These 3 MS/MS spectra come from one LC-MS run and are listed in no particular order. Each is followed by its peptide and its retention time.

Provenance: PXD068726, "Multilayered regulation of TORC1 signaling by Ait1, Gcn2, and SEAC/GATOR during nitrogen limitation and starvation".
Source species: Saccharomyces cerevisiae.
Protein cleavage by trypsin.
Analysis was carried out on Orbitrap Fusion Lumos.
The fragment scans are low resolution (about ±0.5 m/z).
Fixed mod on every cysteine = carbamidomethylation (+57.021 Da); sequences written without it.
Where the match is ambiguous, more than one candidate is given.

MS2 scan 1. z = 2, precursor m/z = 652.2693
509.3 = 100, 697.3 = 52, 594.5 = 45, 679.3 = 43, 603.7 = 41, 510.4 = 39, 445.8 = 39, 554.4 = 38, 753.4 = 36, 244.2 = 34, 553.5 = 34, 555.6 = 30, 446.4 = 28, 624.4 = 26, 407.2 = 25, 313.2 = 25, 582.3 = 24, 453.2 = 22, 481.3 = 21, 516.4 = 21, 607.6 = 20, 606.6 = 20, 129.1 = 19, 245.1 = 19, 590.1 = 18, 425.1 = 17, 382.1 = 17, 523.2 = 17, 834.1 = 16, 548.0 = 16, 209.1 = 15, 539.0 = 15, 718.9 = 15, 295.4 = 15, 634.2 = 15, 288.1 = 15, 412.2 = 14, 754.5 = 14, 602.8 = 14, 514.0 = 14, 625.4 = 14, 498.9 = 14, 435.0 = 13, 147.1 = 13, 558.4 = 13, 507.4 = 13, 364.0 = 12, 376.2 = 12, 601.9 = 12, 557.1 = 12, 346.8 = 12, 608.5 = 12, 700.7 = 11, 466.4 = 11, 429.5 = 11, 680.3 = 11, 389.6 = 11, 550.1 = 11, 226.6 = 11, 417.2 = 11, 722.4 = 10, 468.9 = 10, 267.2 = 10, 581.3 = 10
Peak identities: y5-H3PO4+ (509.3) | b6+ (697.3) | b6-H2O+ (679.3) | prec-H3PO4++ (603.7) | y8-H3PO4++ (445.8) | y7-H3PO4+ (753.4) | y2+ (244.2) | y6-H3PO4+ (624.4) | y3-H3PO4+ (313.2) | b5+ (582.3) | b4+ (453.2) | b2+ (245.1) | a3+ (288.1) | y4-H3PO4+ (412.2) | y7-H3PO4+ isotope (754.5) | y6-H3PO4+ isotope (625.4) | y1+ (147.1) | b6-H2O+ isotope (680.3) | y6+ (722.4)
Suggested sequence: EDAHEDPVS(+79.97)PK (prob. 99%)
Eluted at 51.8 min

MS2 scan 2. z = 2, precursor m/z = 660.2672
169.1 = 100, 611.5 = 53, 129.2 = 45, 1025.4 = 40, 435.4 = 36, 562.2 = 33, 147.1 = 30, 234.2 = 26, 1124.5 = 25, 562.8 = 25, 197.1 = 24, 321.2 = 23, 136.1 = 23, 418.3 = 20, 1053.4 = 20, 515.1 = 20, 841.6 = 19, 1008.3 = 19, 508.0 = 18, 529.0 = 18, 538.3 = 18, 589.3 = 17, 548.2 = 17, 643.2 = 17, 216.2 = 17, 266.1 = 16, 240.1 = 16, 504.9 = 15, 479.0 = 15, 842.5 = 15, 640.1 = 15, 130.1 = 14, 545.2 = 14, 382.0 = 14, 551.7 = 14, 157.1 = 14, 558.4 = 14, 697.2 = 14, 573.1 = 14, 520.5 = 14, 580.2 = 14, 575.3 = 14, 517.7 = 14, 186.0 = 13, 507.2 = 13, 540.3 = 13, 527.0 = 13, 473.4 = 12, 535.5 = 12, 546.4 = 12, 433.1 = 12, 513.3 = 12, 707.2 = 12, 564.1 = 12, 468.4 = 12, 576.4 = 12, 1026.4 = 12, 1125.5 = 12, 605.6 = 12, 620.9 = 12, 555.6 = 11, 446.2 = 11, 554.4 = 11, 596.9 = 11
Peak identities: a2+ (169.1) | prec-H3PO4++ (611.5) | y1-H2O+ (129.2) | y10-H3PO4+ (1025.4) | y4+ (435.4) | y10++ (562.2) | y1+ (147.1) | y2+ (234.2) | y11-H3PO4+ (1124.5) | b2+ (197.1) | y3+ (321.2) | y4-NH3+ (418.3) | y8+ (841.6) | a5+ (538.3) | b5-H2O+ (548.2) | y2-H2O+ (216.2) | b3-H3PO4+ (266.1) | y9++ or b4+ (479.0) | y6+ (697.2) | b5-H3PO4+ (468.4) | y10-H3PO4+ isotope (1026.4) | y11-H3PO4+ isotope (1125.5)
Suggested sequence: PVS(+79.97)DSGFDNSSK (prob. 95%)
Eluted at 64.5 min

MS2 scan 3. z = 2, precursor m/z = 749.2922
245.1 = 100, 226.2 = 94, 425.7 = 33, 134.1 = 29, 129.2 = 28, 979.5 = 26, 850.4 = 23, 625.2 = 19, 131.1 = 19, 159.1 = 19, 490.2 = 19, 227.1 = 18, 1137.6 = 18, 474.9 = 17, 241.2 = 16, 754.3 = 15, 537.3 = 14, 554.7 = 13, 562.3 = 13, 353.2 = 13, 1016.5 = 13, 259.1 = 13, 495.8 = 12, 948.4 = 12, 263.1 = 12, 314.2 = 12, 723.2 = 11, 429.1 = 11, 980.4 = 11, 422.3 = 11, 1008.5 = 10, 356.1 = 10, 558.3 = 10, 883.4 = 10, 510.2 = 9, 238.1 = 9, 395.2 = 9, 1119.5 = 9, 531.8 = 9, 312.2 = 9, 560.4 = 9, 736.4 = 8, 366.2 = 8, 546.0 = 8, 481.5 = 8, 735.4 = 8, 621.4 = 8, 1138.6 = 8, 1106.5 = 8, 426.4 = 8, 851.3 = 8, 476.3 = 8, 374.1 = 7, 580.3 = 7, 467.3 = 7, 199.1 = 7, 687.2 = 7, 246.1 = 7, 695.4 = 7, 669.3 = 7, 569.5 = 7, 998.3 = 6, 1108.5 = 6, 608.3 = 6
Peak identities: y2-H2O+ or y4-H2O++ (245.1) | y1+ (134.1) | a2+ (131.1) | b2+ (159.1) | b11-H3PO4+ (1137.6) | b6-H2O+ (562.3) | y9-H3PO4+ (1016.5) | y2+ (263.1) | b10-H3PO4+ (1008.5) | b3-H2O+ (238.1) | b4-H2O+ (366.2) | b5+ (481.5) | y11-H3PO4++ (621.4) | b11-H3PO4+ isotope (1138.6) | b10+ (1106.5) | y3-H2O+ (374.1) | b6+ (580.3) | b7+ (695.4) | b11-H3PO4++ (569.5)
Suggested sequence: GTPKPVDT(+79.97)DDEED (prob. 99%)
Eluted at 62.4 min